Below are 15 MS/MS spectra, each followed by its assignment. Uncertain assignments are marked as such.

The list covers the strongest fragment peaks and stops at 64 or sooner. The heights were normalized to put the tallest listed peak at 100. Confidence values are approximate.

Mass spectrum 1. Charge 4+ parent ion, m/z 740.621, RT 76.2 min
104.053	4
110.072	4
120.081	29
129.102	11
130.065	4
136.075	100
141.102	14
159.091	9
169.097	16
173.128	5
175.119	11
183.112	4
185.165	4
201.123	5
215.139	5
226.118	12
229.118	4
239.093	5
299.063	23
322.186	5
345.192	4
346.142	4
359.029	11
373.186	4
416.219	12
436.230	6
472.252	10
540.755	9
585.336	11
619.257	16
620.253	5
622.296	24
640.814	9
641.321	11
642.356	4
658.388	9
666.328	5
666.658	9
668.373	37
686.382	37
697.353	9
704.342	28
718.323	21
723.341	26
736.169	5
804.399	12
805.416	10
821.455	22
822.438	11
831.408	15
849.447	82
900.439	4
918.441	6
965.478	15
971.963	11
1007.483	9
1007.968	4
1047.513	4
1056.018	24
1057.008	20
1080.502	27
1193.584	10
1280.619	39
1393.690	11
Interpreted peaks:
  1056.02 y(19)(2+)
  472.25 b(4)
  585.34 b(5) +I
  686.38 b(6) +T
  849.45 b(7) +Y
  1047.51 y(19)-NH3(2+)
  120.08 b(2)-NH3(2+)
  668.37 b(6)-H2O
  416.22 b(7)-H2O(2+)
  658.39 a(6)
  821.46 a(7)
  141.10 PA-CO internal
  169.10 PA internal
  173.13 IS-CO internal
  183.11 IS-H2O internal
  201.12 IS internal
  215.14 IT internal
  226.12 PAG internal
  229.12 DI internal
  346.14 MDV internal
  373.19 RTD internal
  619.26 PAGFMD internal
  104.05 imm. M
  136.08 imm. Y
Match: VRTDITYPAGFMDVISIDKTGEN(deam)FRL
Reliability: low
Alternatives: -

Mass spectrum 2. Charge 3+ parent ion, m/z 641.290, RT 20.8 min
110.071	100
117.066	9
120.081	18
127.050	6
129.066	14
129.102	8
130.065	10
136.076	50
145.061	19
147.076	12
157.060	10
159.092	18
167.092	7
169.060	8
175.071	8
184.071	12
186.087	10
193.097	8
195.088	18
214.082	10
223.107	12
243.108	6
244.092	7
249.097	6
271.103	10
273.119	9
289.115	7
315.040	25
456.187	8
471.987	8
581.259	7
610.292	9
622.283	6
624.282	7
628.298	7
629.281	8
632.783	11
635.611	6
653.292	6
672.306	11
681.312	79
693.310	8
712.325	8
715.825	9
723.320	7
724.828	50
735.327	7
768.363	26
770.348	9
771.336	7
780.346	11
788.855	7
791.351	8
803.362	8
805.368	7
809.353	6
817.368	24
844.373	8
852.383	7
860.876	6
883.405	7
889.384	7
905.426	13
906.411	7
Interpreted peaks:
  610.29 y(6)
  768.36 y(8) +GT
  905.43 y(9) +H
  632.78 y(13)(2+)
  681.31 y(14)(2+) +P
  724.83 y(15)(2+) +S
  788.86 y(16)(2+) +Q
  817.37 y(17)(2+) +G
  860.88 y(18)(2+) +S
  889.38 y(19)(2+) +G
  145.06 b(2) +GS
  289.12 b(4) +GS
  175.07 y(2)-H2O
  672.31 y(14)-H2O(2+)
  715.83 y(15)-H2O(2+)
  780.35 y(16)-NH3(2+)
  127.05 b(2)-H2O
  184.07 b(3)-H2O
  271.10 b(4)-H2O
  456.19 b(6)-H2O
  117.07 a(2)
  635.61 p-NH3(3+)
  167.09 HG-CO internal
  186.09 GQ internal
  195.09 HG internal
  273.12 SGQ internal
  110.07 imm. H
  120.08 imm. F
Match: GSGSGQSPSSGQHGTGFGRSS
Reliability: high
Alternatives: -
Modified residues: none
Molecular formula: C75H116N28O32
Monoisotopic mass: 1920.8310 Da
Bonds covered: 10 of 20
Taxon: Homo sapiens
Order not shown by the fragments: G1-S2, S9-Q12, G14-T15, G16-S21

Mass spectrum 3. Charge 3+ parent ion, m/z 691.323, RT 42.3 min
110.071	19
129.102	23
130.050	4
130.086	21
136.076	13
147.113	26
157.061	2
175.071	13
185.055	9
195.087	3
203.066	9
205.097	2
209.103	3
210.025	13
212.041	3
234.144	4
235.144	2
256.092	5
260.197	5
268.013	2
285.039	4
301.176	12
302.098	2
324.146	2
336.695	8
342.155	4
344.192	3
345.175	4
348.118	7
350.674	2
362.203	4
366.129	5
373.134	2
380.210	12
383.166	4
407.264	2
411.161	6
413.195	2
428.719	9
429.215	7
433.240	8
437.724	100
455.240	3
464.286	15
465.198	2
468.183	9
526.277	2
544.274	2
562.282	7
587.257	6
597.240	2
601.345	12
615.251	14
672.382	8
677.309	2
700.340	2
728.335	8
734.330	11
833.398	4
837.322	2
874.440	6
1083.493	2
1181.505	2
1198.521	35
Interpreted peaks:
  147.11 y(1) +K
  234.14 y(2) +S
  362.20 y(3) +Q
  433.24 y(4) +A
  562.28 y(5) +E
  677.31 y(6) +D
  734.33 y(7) +G
  833.40 y(8) +V
  1083.49 y(10) +SY
  1198.52 y(11) +D
  129.10 y(1)-H2O
  130.09 y(1)-NH3
  344.19 y(3)-H2O
  345.18 y(3)-NH3
  544.27 y(5)-H2O
  1181.51 y(11)-NH3
  175.07 DS-CO internal
  185.06 DS-H2O internal
  203.07 DS internal
  302.10 GDE internal
  348.12 DSY-H2O internal
  366.13 DSY internal
  373.13 GDEA internal
  465.20 DSYV internal
  136.08 imm. Y
Match: (carb)-VMVGMGQKDSYVGDEAQSK
Reliability: high
Alternatives: -
Modified residues: carbamylation on the N-terminus
Molecular formula: C85H138N24O32S2
Monoisotopic mass: 2070.9350 Da
Bonds covered: 10 of 18
Order not shown by the fragments: V1-K8, S10-Y11

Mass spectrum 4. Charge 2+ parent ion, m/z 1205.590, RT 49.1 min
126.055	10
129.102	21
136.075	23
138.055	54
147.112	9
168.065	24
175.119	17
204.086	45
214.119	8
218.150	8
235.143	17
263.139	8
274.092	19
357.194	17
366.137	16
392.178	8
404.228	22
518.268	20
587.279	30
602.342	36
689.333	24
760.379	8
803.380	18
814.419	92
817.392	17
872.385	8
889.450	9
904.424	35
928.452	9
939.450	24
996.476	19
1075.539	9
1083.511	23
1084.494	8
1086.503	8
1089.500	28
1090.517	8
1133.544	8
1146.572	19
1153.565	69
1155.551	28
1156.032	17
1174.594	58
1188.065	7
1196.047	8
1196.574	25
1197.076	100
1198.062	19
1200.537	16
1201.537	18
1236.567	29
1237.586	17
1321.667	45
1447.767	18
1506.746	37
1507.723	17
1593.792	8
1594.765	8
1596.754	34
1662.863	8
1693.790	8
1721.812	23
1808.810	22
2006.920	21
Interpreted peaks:
  147.11 y(1) +K
  218.15 y(2) +A
  404.23 y(3) +W
  518.27 y(4) +N
  689.33 y(6) +GN
  760.38 y(7) +A
  817.39 y(8) +G
  904.42 y(9) +S
  1089.50 y(11) +GQ
  1236.57 y(12) +F
  1596.75 y(15) +NFV
  1808.81 y(17) +PD
  602.34 b(5)
  814.42 b(7) +PD
  928.45 b(8) +N
  1075.54 b(9) +F
  1174.59 b(10) +V
  1321.67 b(11) +F
  1506.75 b(13) +GQ
  1593.79 b(14) +S
  1721.81 b(16) +GA
  2006.92 b(19) +GNN
  129.10 y(1)-H2O
  1693.79 y(16)-H2O
  1196.57 p-H2O(2+)
  1197.08 p-NH3(2+)
Match: GQIFRPDNFVFGQSGAGNNWAK
Reliability: very high
Alternatives: -
Modified residues: none
Molecular formula: C109H156N32O31
Monoisotopic mass: 2409.1614 Da
Bonds covered: 14 of 21
Order not shown by the fragments: G1-R5, P6-D7, G12-Q13, G17-N18

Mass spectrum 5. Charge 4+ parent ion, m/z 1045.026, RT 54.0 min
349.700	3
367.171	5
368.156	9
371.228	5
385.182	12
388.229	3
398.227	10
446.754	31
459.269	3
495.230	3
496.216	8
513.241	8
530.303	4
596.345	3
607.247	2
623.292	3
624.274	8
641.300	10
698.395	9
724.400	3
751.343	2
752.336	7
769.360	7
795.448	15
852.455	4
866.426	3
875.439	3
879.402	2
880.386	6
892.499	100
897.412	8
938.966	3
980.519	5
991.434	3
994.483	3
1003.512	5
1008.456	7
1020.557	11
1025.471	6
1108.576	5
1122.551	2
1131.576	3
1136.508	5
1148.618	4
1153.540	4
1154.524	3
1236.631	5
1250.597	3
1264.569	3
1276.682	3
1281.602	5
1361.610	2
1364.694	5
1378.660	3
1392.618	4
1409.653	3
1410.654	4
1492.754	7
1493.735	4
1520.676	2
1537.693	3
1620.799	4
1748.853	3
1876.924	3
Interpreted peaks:
  388.23 y(3) +NVR
  459.27 y(4) +A
  530.30 y(5) +A
  698.40 y(7) +PA
  349.70 y(7)(2+)
  795.45 y(8) +P
  398.23 y(8)(2+)
  892.50 y(9) +P
  446.75 y(9)(2+)
  1020.56 y(10) +Q
  1148.62 y(11) +Q
  1276.68 y(12) +Q
  596.35 b(5)
  724.40 b(6) +Q
  852.46 b(7) +Q
  980.52 b(8) +Q
  1108.58 b(9) +Q
  1236.63 b(10) +Q
  1364.69 b(11) +Q
  1492.75 b(12) +Q
  1620.80 b(13) +Q
  1748.85 b(14) +Q
  1876.92 b(15) +Q
  938.97 b(15)(2+)
  866.43 b(14)-NH3(2+)
  994.48 b(16)-NH3(2+)
  1122.55 b(18)-NH3(2+)
  1250.60 b(20)-NH3(2+)
  1378.66 b(22)-NH3(2+)
  385.18 QQQ internal
  513.24 QQQQ internal
Match: LKPQQ(deam)QQQQQQQQQQQQQQQQQQQQQPPPAAANVR
Reliability: low
Alternatives: LKPQ(deam)QQQQQQQQQQQQQQQQQQQQQQPPPAAANVR - low; LKPQQQ(deam)QQQQQQQQQQQQQQQQQQQQPPPAAANVR - very low
Localization is not certain.
Taxon: Homo sapiens

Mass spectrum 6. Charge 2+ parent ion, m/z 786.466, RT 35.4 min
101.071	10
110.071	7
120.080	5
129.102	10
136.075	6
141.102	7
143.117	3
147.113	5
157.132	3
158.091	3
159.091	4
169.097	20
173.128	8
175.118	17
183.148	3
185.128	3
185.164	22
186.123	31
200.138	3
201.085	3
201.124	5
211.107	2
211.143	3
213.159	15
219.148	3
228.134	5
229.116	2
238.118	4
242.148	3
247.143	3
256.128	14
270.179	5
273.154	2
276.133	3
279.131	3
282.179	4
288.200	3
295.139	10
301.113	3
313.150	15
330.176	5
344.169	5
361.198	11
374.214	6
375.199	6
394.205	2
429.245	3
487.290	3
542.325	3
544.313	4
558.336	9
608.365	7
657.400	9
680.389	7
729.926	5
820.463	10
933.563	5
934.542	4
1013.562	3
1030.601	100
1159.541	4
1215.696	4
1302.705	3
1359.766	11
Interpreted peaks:
  175.12 y(1) +R
  374.21 y(3) +AQ
  487.29 y(4) +L
  558.34 y(5) +A
  657.40 y(6) +V
  820.46 y(7) +Y
  933.56 y(8) +L
  1030.60 y(9) +P
  1359.77 y(12) +GTK(carb)
  680.39 y(12)(2+)
  729.93 y(13)(2+) +V
  213.16 b(2) +IV
  270.18 b(3) +G
  542.33 b(5) +TK(carb)
  158.09 y(1)-NH3
  1013.56 y(9)-NH3
  185.16 a(2)
  157.13 AL-CO internal
  183.15 PL-CO internal
  185.13 AL internal
  211.14 PL internal
  273.15 TK(carb) internal
  330.18 GTK(carb) internal
  429.25 VGTK(carb) internal
  544.31 PLYVA internal
  101.07 imm. Q
  136.08 imm. Y
Match: IVGTK(carb)PLYVALAQR
Reliability: very high
Alternatives: -
Modified residues: carbamylation on K5
Molecular formula: C72H122N20O19
Monoisotopic mass: 1570.9195 Da
Bonds covered: 11 of 13
Taxon: Homo sapiens
Order not shown by the fragments: T4-K5, A12-Q13

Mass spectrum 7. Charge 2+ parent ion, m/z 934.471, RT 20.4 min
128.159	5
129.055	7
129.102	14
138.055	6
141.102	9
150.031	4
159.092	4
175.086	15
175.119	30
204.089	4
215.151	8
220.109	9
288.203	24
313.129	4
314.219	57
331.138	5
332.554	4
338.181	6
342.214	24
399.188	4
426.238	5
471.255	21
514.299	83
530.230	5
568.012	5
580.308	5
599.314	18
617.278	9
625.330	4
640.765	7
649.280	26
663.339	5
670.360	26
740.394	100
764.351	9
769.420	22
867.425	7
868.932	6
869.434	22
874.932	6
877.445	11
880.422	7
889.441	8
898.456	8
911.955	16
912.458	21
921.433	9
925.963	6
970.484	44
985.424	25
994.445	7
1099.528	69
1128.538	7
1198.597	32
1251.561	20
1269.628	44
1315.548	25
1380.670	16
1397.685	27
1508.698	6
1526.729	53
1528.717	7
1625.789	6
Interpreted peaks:
  175.12 y(1) +R
  288.20 y(2) +L
  514.30 y(4) +PE
  740.39 y(6) +PE
  869.43 y(7) +E
  970.48 y(8) +T
  1099.53 y(9) +E
  1198.60 y(10) +V
  1269.63 y(11) +A
  1397.69 y(12) +Q
  1526.73 y(13) +E
  1625.79 y(14) +V
  877.45 y(15)(2+) +K
  342.21 b(3) +(carb)-AKV
  471.26 b(4) +E
  599.31 b(5) +Q
  670.36 b(6) +A
  769.42 b(7) +V
  898.46 b(8) +E
  1128.54 b(10) +TE
  625.33 y(5)-H2O
  1380.67 y(12)-NH3
  868.93 y(15)-NH3(2+)
  215.15 a(2)
  314.22 a(3)
  925.96 p-NH3(2+)
Match: (carb)-AKVEQAVETEPEPELR
Reliability: very high
Alternatives: -
Modified residues: carbamylation on the N-terminus
Molecular formula: C79H130N22O30
Monoisotopic mass: 1866.9323 Da
Bonds covered: 13 of 15
Taxon: Homo sapiens
Order not shown by the fragments: P11-E12, P13-E14

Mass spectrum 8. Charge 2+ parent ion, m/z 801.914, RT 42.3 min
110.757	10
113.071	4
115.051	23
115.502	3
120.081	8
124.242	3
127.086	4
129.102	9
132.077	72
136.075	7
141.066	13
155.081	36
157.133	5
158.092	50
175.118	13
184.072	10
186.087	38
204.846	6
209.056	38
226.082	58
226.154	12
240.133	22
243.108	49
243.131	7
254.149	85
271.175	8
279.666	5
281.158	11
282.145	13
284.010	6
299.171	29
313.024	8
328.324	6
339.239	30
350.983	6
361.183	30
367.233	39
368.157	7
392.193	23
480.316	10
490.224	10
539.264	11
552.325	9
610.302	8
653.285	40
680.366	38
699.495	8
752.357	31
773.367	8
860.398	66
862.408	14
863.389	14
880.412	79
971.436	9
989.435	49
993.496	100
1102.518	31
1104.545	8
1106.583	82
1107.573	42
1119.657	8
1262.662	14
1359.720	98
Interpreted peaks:
  175.12 y(1) +R
  361.18 y(3) +GE
  490.22 y(4) +E
  653.29 y(5) +Y
  752.36 y(6) +V
  880.41 y(7) +Q
  993.50 y(8) +I
  1106.58 y(9) +L
  1262.66 y(11) +GV
  1359.72 y(12) +P
  680.37 y(12)(2+)
  243.11 b(2) +NQ
  158.09 y(1)-NH3
  862.41 y(7)-H2O
  863.39 y(7)-NH3
  226.08 b(2)-NH3
  127.09 PG-CO internal
  155.08 PG internal
  254.15 PGV internal
  367.23 PGVL internal
  480.32 PGVLI internal
  136.08 imm. Y
Match: NQPGVLIQVYEGER picked at isotope +1
Reliability: high
Alternatives: -
Modified residues: none
Molecular formula: C70H112N20O23
Monoisotopic mass: 1600.8209 Da
Bonds covered: 10 of 13
Order not shown by the fragments: N1-Q2, G4-V5, G12-E13

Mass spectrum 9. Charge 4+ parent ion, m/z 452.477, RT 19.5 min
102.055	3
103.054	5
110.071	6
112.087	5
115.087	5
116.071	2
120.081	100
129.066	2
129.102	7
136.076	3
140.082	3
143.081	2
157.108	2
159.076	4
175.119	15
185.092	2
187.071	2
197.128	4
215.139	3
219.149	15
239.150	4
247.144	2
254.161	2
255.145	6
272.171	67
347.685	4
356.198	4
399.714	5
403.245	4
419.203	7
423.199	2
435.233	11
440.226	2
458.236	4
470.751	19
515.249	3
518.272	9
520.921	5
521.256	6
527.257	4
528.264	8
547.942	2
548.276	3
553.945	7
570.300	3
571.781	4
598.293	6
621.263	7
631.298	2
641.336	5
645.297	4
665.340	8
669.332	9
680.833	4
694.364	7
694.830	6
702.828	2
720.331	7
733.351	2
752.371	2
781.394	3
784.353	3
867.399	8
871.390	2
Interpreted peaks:
  175.12 y(1) +R
  272.17 y(2) +P
  458.24 y(4) +GE
  356.20 y(6)(2+) +PR
  399.71 y(7)(2+) +S
  435.23 y(8)(2+) +A
  470.75 y(9)(2+) +A
  528.26 y(10)(2+) +D
  571.78 y(11)(2+) +S
  702.83 y(13)(2+) +FD
  520.92 y(14)(3+) +R
  553.95 y(15)(3+) +V
  247.14 b(2) +FV
  403.25 b(3) +R
  665.34 b(5) +FD
  752.37 b(6) +S
  867.40 b(7) +D
  157.11 y(1)-H2O
  254.16 y(2)-H2O
  255.15 y(2)-NH3
  440.23 y(4)-H2O
  694.36 y(6)-NH3
  347.69 y(6)-NH3(2+)
  781.39 y(7)-NH3
  219.15 a(2)
  115.09 AA-CO internal
  143.08 AA internal
  159.08 AS internal
  185.09 SP internal
  187.07 DA internal
  419.20 RFD internal
  518.27 VRFD internal
  102.06 imm. E
  112.09 imm. R-NH3
  120.08 imm. F
  521.26 y(14)(3+)+i
Match: FVRFDSDAASPRGEPR
Reliability: very high
Alternatives: -
Modified residues: none
Molecular formula: C78H119N25O25
Monoisotopic mass: 1805.8809 Da
Bonds covered: 12 of 15
Taxon: Homo sapiens
Order not shown by the fragments: F4-D5, P11-R12, G13-E14

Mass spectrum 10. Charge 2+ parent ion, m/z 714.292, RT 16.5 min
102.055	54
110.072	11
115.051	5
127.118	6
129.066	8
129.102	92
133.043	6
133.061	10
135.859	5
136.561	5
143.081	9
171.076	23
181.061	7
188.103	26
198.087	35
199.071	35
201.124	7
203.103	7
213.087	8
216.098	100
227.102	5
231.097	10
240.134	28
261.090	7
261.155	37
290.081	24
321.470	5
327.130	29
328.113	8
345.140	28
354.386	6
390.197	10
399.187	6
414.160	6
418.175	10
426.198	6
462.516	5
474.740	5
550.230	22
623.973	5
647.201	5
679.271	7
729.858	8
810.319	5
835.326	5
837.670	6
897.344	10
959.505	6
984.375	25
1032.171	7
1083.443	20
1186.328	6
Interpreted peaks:
  133.06 y(1) +N
  261.16 y(2) +K
  390.20 y(3) +E
  550.23 y(4) +C(cam)
  679.27 y(5) +E
  810.32 y(6) +M
  897.34 y(7) +S
  984.38 y(8) +S
  1083.44 y(9) +V
  216.10 b(2) +NT
  345.14 b(3) +E
  115.05 y(1)-H2O
  198.09 b(2)-H2O
  199.07 b(2)-NH3
  327.13 b(3)-H2O
  328.11 b(3)-NH3
  426.20 b(4)-H2O
  188.10 a(2)
  203.10 TE-CO internal
  213.09 TE-H2O internal
  231.10 TE internal
  261.09 ME internal
  290.08 EC(cam) internal
  418.18 C(cam)EK internal
  102.06 imm. E
  133.04 imm. C(cam)
Match: NTEVSSMEC(cam)EKN
Reliability: very high
Alternatives: -
Modified residues: carbamidomethylation on C9
Molecular formula: C54H90N16O25S2
Monoisotopic mass: 1426.5704 Da
Bonds covered: 10 of 11
Taxon: Homo sapiens
Order not shown by the fragments: N1-T2

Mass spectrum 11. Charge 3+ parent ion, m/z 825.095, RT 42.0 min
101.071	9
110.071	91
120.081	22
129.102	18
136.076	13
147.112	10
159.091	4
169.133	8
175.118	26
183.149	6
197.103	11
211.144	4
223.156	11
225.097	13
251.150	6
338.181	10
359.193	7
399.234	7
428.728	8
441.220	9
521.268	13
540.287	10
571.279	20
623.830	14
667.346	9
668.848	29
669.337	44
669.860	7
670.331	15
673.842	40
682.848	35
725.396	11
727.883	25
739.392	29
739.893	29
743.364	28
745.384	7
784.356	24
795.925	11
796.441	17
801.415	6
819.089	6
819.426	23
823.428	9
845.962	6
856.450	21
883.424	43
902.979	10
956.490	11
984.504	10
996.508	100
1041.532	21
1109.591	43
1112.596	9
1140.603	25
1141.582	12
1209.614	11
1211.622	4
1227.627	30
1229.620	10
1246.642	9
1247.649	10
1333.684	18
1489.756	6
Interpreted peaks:
  175.12 y(1) +R
  441.22 y(3) +HE
  540.29 y(4) +V
  669.34 y(5) +E
  784.36 y(6) +D
  883.42 y(7) +V
  996.51 y(8) +I
  1109.59 y(9) +I
  1246.64 y(10) +H
  623.83 y(10)(2+)
  1333.68 y(11) +S
  667.35 y(11)(2+)
  1489.76 y(13) +GV
  745.38 y(13)(2+)
  399.23 b(3) +RLE
  571.28 b(5) +GD
  743.36 b(7) +TA
  856.45 b(8) +L
  428.73 b(8)(2+)
  984.50 b(9) +Q
  1041.53 b(10) +G
  521.27 b(10)(2+)
  1140.60 b(11) +V
  1227.63 b(12) +S
  682.85 b(13)(2+) +H
  739.39 b(14)(2+) +I
  795.93 b(15)(2+) +I
  902.98 b(17)(2+) +VD
  1229.62 y(10)-NH3
  1209.61 b(12)-H2O
  673.84 b(13)-H2O(2+)
  1141.58 b(21)-NH3(2+)
  1112.60 a(11)
  819.09 p-H2O(3+)
  819.43 p-NH3(3+)
  197.10 SH-CO internal
  223.16 HI-CO internal
  225.10 SH internal
  251.15 HI internal
  338.18 SHI internal
  101.07 imm. Q
  110.07 imm. H
  739.89 b(14)(2+)+i
  1247.65 y(10)+i
Match: RLEGDTALQGVSHIIVDEVHER
Reliability: very high
Alternatives: -
Modified residues: none
Molecular formula: C105H173N33O36
Monoisotopic mass: 2472.2721 Da
Bonds covered: 16 of 21
Taxon: Homo sapiens
Order not shown by the fragments: R1-E3, G4-D5, T6-A7, H20-E21

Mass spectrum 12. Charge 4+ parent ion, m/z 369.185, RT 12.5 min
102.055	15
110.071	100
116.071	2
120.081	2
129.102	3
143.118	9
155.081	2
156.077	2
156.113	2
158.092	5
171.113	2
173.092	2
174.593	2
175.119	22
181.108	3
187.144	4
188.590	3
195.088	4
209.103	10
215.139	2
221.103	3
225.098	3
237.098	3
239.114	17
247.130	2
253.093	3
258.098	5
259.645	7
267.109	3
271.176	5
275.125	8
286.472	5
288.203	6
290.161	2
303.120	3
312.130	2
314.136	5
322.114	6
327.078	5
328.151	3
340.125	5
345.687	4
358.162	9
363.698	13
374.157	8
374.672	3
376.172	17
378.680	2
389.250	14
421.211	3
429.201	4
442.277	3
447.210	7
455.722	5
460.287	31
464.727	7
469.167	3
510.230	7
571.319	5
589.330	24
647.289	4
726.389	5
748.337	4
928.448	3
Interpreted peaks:
  175.12 y(1) +R
  288.20 y(2) +L
  389.25 y(3) +T
  460.29 y(4) +A
  589.33 y(5) +E
  726.39 y(6) +H
  363.70 y(6)(2+)
  421.21 y(7)(2+) +D
  928.45 y(8) +S
  464.73 y(8)(2+)
  239.11 b(2) +TH
  376.17 b(3) +H
  188.59 b(3)(2+)
  447.21 b(4) +A
  748.34 b(7) +VSD
  374.67 b(7)(2+)
  158.09 y(1)-NH3
  271.18 y(2)-NH3
  442.28 y(4)-H2O
  571.32 y(5)-H2O
  455.72 y(8)-H2O(2+)
  221.10 b(2)-H2O
  358.16 b(3)-H2O
  429.20 b(4)-H2O
  143.12 AV-CO internal
  155.08 AT-H2O internal
  171.11 AV internal
  173.09 AT internal
  181.11 HA-CO internal
  187.14 TL-CO internal
  209.10 HA internal
  215.14 TL internal
  225.10 DH-CO internal
  247.13 HH-CO internal
  253.09 DH internal
  267.11 HE internal
  275.13 HH internal
  322.11 SDH-H2O internal
  340.13 SDH internal
  469.17 SDHE internal
  102.06 imm. E
  110.07 imm. H
Match: THHAVSDHEATLR
Reliability: very high
Alternatives: -
Modified residues: none
Molecular formula: C61H96N22O21
Monoisotopic mass: 1472.7120 Da
Bonds covered: 11 of 12
Order not shown by the fragments: T1-H2

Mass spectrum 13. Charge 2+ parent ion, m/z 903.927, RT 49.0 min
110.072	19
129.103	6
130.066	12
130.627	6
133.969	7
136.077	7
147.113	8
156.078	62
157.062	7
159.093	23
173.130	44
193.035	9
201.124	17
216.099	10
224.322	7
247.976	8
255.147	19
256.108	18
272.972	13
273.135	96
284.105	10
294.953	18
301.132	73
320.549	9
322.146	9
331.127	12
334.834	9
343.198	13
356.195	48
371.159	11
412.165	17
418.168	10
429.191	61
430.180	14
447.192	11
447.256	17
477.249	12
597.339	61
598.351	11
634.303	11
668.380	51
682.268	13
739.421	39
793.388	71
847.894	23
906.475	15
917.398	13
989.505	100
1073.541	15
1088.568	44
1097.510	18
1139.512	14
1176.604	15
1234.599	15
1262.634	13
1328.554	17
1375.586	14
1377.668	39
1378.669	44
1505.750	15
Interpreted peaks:
  156.08 y(1) +H
  255.15 y(2) +V
  356.20 y(3) +T
  597.34 y(6) +GAL
  668.38 y(7) +A
  739.42 y(8) +A
  989.51 y(10) +SY
  1088.57 y(11) +V
  1262.63 y(13) +SS
  1377.67 y(14) +D
  1505.75 y(15) +Q
  301.13 b(2) +NW
  429.19 b(3) +Q
  284.11 b(2)-NH3
  412.17 b(3)-NH3
  273.14 a(2)
  173.13 TV-CO internal
  201.12 TV internal
  331.13 QDS internal
  343.20 GALT internal
  110.07 imm. H
  136.08 imm. Y
  159.09 imm. W
  1378.67 y(14)+i
Match: NWQDSSVSYAAGALTVH picked at isotope +1
Reliability: high
Alternatives: -
Modified residues: none
Molecular formula: C79H116N22O27
Monoisotopic mass: 1804.8380 Da
Bonds covered: 11 of 16
Taxon: Homo sapiens
Order not shown by the fragments: N1-W2, S8-Y9, G12-L14

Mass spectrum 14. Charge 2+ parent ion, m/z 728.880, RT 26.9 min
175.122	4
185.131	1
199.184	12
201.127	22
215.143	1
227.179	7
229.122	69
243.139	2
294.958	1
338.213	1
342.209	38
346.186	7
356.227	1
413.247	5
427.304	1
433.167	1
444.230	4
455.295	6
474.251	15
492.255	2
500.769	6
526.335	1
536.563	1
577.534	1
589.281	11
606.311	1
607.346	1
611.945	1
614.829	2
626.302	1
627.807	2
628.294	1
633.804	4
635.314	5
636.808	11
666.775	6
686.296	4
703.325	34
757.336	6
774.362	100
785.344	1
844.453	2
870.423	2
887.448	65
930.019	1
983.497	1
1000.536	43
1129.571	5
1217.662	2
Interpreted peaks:
  175.12 y(1) +R
  346.19 y(3) +GN
  474.25 y(4) +Q
  589.28 y(5) +D
  703.33 y(6) +N
  774.36 y(7) +A
  887.45 y(8) +I
  444.23 y(8)(2+)
  1000.54 y(9) +I
  500.77 y(9)(2+)
  1129.57 y(10) +E
  614.83 y(11)(2+) +V
  342.21 b(6)(2+)
  686.30 y(6)-NH3
  757.34 y(7)-NH3
  870.42 y(8)-NH3
  983.50 y(9)-NH3
  492.26 y(9)-NH3(2+)
  606.31 y(11)-NH3(2+)
  185.13 IA internal
  199.18 II-CO internal
  201.13 VE-CO internal
  215.14 EI-CO internal
  227.18 II internal
  229.12 VE internal
  243.14 EI internal
  455.30 VEII internal
Match: (carb)-GKVEIIANDQGNR
Reliability: very high
Alternatives: -
Modified residues: carbamylation on the N-terminus
Molecular formula: C59H101N21O22
Monoisotopic mass: 1455.7430 Da
Bonds covered: 10 of 12
Order not shown by the fragments: G1-K2, G11-N12

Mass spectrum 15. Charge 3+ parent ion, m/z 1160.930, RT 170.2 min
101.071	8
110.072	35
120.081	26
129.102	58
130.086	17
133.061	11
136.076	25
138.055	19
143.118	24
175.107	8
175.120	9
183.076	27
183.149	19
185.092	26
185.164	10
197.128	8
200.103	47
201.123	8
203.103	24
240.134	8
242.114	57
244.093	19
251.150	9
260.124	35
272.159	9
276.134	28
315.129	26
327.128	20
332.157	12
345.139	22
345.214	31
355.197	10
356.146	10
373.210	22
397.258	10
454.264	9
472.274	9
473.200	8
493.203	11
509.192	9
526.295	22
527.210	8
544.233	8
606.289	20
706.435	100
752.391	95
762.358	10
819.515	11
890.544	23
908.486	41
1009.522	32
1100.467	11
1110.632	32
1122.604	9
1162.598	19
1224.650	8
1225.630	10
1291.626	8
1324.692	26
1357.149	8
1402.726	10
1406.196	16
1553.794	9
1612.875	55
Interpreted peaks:
  397.26 y(3) +HIK
  526.30 y(4) +E
  752.39 y(6) +PE
  908.49 y(8) +GV
  1009.52 y(9) +T
  1122.60 y(10) +L
  1324.69 y(12) +TT
  200.10 b(2) +AQ
  315.13 b(3) +D
  544.23 b(5) +QT
  129.10 y(1)-H2O
  130.09 y(1)-NH3
  183.08 b(2)-NH3
  527.21 b(5)-NH3
  272.16 LTG internal
  327.13 DQT-H2O internal
  345.14 DQT internal
  355.20 TGVP internal
  356.15 PEE internal
  373.21 TLTG internal
  473.20 QDQT internal
  493.20 PEEH internal
  606.29 PEEHI internal
  101.07 imm. Q
  110.07 imm. H
Match: AQDQTQDTQLITVDEKLDITTLTGVPEEHIK picked at isotope +1
Reliability: high
Alternatives: -
Modified residues: none
Molecular formula: C149H247N39O56
Monoisotopic mass: 3478.7679 Da
Bonds covered: 10 of 30
Taxon: Homo sapiens
Order not shown by the fragments: A1-Q2, Q4-T5, Q6-I19, G24-V25, P26-E27, H29-K31

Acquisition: The sample was sourced from Homo sapiens. For these spectra the fragmentation method was HCD.